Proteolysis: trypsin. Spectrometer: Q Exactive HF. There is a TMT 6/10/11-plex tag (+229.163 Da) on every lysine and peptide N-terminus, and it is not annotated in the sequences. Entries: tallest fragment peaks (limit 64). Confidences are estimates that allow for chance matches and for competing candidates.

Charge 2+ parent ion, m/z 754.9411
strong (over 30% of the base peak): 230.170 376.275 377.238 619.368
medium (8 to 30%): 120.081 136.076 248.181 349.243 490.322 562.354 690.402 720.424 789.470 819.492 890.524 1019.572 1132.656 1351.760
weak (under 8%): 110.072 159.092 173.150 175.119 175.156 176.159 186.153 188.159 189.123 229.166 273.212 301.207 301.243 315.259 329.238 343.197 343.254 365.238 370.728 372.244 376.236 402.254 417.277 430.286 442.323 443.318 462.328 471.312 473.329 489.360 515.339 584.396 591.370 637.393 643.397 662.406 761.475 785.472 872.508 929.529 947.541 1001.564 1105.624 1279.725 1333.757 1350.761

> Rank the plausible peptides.
FIEAVTGWK
Conf.: 99%
Runners-up: none close

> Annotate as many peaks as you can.
376.275 (y1) | 562.354 (y2) | 720.424 (y4) | 819.492 (y5) | 1019.572 (y7) | 1132.656 (y8) | 377.238 (b1) | 490.322 (b2) | 619.368 (b3) | 690.402 (b4) | 789.470 (b5) | 890.524 (b6) | 947.541 (b7) | 1001.564 (y7-18) | 872.508 (b6-18) | 929.529 (b7-18) | 349.243 (a1) | 462.328 (a2) | 591.370 (a3) | 662.406 (a4) | 761.475 (a5) | 120.081 (imm. F) | 159.092 (imm. W) | 230.170 (tag ion)